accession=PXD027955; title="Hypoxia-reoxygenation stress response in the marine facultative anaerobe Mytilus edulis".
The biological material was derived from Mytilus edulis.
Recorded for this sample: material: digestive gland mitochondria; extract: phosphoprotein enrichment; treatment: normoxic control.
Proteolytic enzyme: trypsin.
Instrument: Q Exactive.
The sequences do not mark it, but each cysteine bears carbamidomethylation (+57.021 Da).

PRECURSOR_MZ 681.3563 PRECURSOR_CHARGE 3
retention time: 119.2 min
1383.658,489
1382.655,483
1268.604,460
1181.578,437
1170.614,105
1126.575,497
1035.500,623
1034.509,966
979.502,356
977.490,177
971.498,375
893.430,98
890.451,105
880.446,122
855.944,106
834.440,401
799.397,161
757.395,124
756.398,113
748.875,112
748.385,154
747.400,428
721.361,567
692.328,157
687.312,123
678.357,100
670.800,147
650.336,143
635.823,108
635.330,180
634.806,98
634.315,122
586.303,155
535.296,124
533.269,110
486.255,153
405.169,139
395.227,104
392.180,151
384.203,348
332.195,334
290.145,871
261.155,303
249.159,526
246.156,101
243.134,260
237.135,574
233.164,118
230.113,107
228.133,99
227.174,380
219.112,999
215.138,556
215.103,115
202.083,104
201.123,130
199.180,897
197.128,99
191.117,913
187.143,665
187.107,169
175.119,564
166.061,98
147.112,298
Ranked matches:
#1 AFIITIN[Deamidated]SFGTELTKDDR (0.80)
#2 AFIITINSFGTELTKDDR at M+1 (0.15)
Observed mass: 2041.047 Da
Labelled peaks, assuming the first:
* 219.112 = b2
* 1034.509 = y9
* 191.117 = a2
* 290.145 = y2
* 175.119 = y1
* 1383.658 = y12
* 1268.604 = y11
* 1181.578 = y10
* 747.400 = y6
* 332.195 = b3
* 977.490 = y8
* 799.397 = y14++
* 692.328 = y12++
* 405.169 = y3
* 634.315 = y5
* 748.875 = y13++
* 533.269 = y4
* 855.944 = y15++
* 634.806 = y11++